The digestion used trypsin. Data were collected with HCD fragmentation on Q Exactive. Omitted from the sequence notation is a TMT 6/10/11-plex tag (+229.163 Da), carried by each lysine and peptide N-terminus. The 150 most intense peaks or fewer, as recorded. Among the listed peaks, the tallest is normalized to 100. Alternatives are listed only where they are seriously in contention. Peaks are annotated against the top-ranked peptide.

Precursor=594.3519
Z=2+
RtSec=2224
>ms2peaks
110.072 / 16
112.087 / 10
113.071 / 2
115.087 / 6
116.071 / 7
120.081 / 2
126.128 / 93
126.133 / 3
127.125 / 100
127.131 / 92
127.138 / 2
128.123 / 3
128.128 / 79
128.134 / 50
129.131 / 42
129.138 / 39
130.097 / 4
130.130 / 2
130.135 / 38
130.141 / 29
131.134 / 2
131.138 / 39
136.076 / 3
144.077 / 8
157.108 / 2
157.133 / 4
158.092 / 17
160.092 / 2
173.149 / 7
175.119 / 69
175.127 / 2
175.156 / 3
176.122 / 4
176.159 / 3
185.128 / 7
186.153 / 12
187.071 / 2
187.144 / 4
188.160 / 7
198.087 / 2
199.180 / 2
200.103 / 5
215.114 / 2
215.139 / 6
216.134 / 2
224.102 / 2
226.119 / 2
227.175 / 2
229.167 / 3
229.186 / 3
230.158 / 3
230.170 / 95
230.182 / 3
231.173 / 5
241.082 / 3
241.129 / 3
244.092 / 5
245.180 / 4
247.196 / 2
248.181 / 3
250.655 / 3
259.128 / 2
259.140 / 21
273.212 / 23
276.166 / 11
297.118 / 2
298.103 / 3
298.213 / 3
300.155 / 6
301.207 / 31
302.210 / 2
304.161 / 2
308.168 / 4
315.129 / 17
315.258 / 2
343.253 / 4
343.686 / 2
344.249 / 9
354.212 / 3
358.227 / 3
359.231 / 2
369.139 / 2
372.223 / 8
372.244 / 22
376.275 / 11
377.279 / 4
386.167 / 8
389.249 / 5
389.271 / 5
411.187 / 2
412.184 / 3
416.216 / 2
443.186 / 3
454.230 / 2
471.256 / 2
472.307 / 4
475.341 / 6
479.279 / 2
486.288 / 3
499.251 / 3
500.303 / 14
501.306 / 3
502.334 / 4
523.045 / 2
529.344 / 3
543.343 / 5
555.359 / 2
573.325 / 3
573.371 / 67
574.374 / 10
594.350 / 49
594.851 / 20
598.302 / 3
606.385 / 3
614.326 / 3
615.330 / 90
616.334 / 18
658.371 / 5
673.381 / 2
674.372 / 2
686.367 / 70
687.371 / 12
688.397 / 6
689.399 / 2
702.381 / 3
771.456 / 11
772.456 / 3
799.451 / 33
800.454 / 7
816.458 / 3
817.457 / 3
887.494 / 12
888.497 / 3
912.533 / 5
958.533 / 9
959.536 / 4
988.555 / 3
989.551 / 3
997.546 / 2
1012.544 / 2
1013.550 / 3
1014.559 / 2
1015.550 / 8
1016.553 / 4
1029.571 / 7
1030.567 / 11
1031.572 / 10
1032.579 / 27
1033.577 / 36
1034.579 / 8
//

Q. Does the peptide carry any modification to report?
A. No reportable modification.

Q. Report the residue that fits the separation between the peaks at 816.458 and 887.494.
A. The two peaks differ by 71.036; this matches alanine (A), residue mass 71.037.

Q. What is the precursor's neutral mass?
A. 1186.689 Da, i.e. (m/z − 1.00728) × 2.

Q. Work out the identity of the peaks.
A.
175.12 y1
276.17 y2
389.25 y3
502.33 y4
573.37 y5
688.40 y6
816.46 y7
887.49 y8
301.21 b1
372.24 b2
500.30 b3
615.33 b4
686.37 b5
799.45 b6
912.53 b7
157.11 y1-H2O
158.09 y1-NH3
259.14 y2-NH3
372.22 y3-NH3
555.36 y5-H2O
598.30 b4-NH3
273.21 a1
344.25 a2
472.31 a3
658.37 a5
771.46 a6
594.35 precursor++
157.13 AL-CO internal
185.13 AL internal
187.07 DA internal
187.14 LT-CO internal
199.18 LL-CO internal
200.10 AQ internal
215.14 LT internal
227.18 LL internal
244.09 QD internal
298.21 ALL internal
300.16 DAL internal
315.13 AQD internal
386.17 AQDA internal
112.09 immonium R-NH3
230.17 cleaved tag
126.13 reporter
126.13 reporter
127.13 reporter
127.13 reporter
127.14 reporter
128.12 reporter
128.13 reporter
128.13 reporter
129.13 reporter
129.14 reporter
130.13 reporter
130.14 reporter
130.14 reporter
131.13 reporter
131.14 reporter
176.12 y1 M+1
231.17 cleaved tag M+1
302.21 b1 M+1
501.31 b3 M+1
574.37 y5 M+1
594.85 precursor++ M+1
616.33 b4 M+1
687.37 b5 M+1
689.40 y6 M+1
772.46 a6 M+1
800.45 b6 M+1
817.46 y7 M+1
888.50 y8 M+1

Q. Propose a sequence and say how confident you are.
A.
1) AAQDALLTR (high, 99%)

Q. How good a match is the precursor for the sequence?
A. The calculated value is m/z 594.3509, and the resulting error is +1.7 ppm.

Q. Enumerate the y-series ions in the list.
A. y1, y2, y3, y4, y5, y6, y7 and y8.

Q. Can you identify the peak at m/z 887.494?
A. You are looking at y8 at m/z 887.494, which corresponds to the last 8 residues (AQDALLTR), charge 1+.

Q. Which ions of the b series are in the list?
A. b1, b2, b3, b4, b5, b6 and b7.